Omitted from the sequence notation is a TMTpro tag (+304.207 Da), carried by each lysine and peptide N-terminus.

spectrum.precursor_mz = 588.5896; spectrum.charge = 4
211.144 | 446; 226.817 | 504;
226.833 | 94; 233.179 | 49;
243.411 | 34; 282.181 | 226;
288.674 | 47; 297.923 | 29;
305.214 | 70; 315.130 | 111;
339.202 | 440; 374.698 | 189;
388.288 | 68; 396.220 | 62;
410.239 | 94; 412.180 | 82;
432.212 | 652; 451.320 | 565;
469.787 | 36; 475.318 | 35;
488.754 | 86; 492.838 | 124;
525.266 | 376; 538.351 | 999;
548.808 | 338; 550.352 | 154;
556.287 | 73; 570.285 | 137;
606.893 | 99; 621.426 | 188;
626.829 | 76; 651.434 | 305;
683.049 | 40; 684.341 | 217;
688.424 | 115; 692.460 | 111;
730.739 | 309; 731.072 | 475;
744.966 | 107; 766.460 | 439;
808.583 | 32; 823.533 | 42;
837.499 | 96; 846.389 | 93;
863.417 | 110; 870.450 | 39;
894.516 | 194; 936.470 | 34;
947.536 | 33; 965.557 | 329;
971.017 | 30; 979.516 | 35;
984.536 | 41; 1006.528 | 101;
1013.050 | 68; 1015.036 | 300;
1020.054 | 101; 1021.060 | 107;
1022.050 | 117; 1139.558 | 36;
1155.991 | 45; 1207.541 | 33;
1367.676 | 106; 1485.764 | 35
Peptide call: RDGDDIYLDTKK
Match confidence: 99%
Not ruled out: n/a
PTMs: only the fixed ones; Theoretical neutral mass: 2350.3314 Da; Error: -0.9 ppm; Intensity explained: 28%; Bonds covered: 8 of 11; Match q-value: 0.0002; Organism: Bdellovibrio bacteriovorus; Neutral mass: 2350.329 Da
Labelled peaks: 432.212 is b5(2+) | 451.320 is y1 | 684.341 is b9(2+) | 374.698 is b4(2+) | 550.352 is y4(2+) | 570.285 is b7(2+) | 492.838 is y3(2+) | 688.424 is y6(2+) | 863.417 is b5 | 744.966 is y7(2+) | 1367.676 is b9 | 606.893 is y5(2+) | 846.389 is b5-NH3 | 488.754 is b6(2+) | 626.829 is b8(2+) | 305.214 is tag ion | 288.674 is b2(2+) | 1139.558 is b7

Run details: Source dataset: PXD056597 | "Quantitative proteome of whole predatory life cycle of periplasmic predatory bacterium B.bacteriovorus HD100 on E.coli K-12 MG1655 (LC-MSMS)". The sample under study is from Bdellovibrio bacteriovorus HD100. The sample: strain: HD100 and K-12 MG1655; material: cell pellet; genotype: wild type; medium: Ca/HEPES buffer. The peptides come from proteins digested with trypsin. What were the spectra measured on? Orbitrap Fusion Lumos.